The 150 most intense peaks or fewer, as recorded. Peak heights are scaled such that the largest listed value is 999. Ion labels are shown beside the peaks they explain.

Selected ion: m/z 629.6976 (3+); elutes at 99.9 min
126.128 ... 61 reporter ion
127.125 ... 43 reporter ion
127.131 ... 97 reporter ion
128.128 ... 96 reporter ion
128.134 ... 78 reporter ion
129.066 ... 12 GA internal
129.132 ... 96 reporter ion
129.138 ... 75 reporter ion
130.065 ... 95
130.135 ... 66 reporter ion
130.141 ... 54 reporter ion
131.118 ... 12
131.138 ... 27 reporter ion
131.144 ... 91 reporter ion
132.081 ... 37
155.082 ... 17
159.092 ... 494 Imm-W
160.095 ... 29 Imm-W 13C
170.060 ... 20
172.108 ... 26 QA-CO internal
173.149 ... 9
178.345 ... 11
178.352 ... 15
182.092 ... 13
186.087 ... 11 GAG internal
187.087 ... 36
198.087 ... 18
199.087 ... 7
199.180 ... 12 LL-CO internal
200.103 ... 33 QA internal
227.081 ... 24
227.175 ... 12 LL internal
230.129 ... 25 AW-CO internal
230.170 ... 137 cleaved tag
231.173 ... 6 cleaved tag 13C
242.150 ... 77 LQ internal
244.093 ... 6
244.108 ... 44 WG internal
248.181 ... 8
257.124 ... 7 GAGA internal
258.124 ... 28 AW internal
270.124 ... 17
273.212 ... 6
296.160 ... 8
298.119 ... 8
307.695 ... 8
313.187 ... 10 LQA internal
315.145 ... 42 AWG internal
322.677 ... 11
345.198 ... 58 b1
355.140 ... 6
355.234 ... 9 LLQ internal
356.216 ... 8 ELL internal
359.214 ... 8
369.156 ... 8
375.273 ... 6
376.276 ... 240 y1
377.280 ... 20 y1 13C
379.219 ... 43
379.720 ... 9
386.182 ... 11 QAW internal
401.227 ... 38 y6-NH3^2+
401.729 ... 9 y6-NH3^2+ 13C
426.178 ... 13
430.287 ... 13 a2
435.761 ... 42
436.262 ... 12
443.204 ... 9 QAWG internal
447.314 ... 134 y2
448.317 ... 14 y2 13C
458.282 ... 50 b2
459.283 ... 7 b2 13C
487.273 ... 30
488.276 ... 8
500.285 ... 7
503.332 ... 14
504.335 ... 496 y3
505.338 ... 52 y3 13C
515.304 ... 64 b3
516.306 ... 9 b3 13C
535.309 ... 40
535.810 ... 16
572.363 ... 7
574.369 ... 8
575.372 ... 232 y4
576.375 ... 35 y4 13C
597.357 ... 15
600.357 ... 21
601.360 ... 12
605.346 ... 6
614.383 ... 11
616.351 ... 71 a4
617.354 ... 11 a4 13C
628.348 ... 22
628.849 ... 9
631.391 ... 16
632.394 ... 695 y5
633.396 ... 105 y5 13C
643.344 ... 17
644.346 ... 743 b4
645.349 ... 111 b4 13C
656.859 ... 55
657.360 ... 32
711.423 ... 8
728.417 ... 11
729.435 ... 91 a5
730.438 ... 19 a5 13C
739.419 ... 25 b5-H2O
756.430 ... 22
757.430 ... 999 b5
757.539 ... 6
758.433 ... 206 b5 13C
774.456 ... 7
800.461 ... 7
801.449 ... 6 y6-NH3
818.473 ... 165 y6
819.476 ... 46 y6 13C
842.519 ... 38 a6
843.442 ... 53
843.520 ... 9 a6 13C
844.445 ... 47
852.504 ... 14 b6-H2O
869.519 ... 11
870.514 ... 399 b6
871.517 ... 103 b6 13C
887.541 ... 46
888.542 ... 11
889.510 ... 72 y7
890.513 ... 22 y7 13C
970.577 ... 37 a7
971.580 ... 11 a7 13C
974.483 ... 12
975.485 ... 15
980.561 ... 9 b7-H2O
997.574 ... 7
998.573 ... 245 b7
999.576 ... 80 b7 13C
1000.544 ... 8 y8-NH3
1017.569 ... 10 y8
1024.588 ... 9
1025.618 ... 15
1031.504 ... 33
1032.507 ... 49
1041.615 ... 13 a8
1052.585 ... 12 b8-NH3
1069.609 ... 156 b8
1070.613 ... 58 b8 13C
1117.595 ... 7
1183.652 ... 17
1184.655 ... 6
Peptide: [+229.1629]-DLGELLQAWGAGAK[+229.1629] [99%]
Formula: C80[13C]8H141N19[15N]2O24; Error: +2.2 ppm; Bond coverage: 13 of 13; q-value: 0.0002

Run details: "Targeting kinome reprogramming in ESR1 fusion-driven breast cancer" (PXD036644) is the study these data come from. Species listed for the study: Homo sapiens and Mus musculus. Experimental condition: material: patient-derived xenograft tumor; clinical group: ER-positive breast cancer; fraction: 04. The peptides result from digestion with trypsin. The mass spectrometer used was LTQ Orbitrap, with HCD as the fragmentation method.